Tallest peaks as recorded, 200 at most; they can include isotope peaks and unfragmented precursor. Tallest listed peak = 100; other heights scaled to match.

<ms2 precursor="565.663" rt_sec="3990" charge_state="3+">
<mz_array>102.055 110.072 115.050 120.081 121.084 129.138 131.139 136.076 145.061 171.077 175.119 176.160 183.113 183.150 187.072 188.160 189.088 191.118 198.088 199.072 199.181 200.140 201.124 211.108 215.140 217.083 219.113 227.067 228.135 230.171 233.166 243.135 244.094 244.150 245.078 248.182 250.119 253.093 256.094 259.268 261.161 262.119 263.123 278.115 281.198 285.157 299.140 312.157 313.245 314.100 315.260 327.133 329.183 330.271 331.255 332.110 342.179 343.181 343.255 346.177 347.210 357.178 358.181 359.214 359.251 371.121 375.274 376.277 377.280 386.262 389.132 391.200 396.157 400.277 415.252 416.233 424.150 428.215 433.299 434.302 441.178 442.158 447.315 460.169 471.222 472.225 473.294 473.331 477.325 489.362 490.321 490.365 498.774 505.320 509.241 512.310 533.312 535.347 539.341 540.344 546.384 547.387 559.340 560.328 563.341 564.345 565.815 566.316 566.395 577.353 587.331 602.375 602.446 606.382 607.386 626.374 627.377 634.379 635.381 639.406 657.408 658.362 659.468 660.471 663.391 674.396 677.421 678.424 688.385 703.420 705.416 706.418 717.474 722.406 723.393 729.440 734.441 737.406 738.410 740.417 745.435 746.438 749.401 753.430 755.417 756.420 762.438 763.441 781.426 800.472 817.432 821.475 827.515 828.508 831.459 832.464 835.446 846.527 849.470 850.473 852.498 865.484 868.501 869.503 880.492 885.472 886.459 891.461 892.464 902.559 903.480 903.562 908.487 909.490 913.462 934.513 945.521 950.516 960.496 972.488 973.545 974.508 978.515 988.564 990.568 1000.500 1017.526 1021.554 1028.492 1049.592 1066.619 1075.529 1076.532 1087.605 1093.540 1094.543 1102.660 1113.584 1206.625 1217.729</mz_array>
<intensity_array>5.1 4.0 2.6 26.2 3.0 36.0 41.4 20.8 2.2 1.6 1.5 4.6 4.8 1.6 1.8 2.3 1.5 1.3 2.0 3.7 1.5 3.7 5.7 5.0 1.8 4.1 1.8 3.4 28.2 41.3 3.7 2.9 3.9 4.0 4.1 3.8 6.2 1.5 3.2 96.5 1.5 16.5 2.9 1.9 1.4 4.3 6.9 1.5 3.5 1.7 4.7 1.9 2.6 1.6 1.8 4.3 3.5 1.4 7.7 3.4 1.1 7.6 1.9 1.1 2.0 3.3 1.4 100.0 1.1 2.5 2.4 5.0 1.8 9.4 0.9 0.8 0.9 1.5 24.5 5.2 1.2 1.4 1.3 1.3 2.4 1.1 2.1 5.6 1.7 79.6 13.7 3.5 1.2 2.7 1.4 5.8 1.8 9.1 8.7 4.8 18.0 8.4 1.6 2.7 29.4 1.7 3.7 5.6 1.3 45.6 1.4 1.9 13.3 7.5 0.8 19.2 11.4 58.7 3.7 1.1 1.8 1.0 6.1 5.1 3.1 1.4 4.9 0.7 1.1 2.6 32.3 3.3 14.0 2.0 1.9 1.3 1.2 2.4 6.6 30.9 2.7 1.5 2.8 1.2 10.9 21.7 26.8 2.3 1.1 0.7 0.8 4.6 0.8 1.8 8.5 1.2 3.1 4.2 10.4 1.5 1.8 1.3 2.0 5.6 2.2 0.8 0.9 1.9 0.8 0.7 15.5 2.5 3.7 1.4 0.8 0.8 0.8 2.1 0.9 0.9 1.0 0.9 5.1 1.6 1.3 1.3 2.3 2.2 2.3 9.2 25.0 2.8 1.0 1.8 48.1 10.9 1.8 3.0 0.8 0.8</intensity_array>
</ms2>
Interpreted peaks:
y1	376.277
y2	489.362
y3	602.446
y4	717.474
y7	990.568
b1	343.255
b2	400.277
b3	563.341
b4	634.379
b5	705.416
b6	762.438
b7	849.470
b8	978.515
b9	1093.540
b10	1206.625
y1-17	359.251
y5-18	828.508
y5-17(2+)	415.252
y7-17	973.545
b7-18	831.459
b8-18	960.496
b9-18	1075.529
a1	315.260
a3	535.347
a4	606.382
a5	677.421
a6	734.441
a7	821.475
a8	950.516
internal GS	145.061
internal SE-28	189.088
internal SE-18	199.072
internal SE	217.083
internal ED-18	227.067
internal ED	245.078
internal SED-18	314.100
internal SED	332.110
internal GSED	389.132
imm(E)	102.055
imm(Y)	136.076
intact tag	230.171
tag reporter	129.138
tag reporter	131.139
y1 M+1	377.280
y2 M+1	490.365
b3 M+1	564.345
a4 M+1	607.386
b4 M+1	635.381
a5 M+1	678.424
b5 M+1	706.418
b6 M+1	763.441
b7-18 M+1	832.464
b7 M+1	850.473
b9-18 M+1	1076.532
b9 M+1	1094.543
Likeliest peptide: (+229.16)-IGYAAGSEDIIK(+229.16)
Probability: 99%
Modifications: a TMT 6/10/11-plex tag on the N-terminus and a TMT 6/10/11-plex tag on K12
Chemical formula: C71[13C]8H129N15[15N]2O23
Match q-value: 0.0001
Source protein: Aspartate aminotransferase (aspB, P53001)
Residues: 246-257
Measured neutral mass: 1693.967 Da
Residues the ladder does not order: none

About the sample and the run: Sample: Bacillus subtilis PY79. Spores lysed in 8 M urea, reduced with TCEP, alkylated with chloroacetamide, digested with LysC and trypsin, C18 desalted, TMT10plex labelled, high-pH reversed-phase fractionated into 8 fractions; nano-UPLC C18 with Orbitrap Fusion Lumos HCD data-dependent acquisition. Enzyme: trypsin.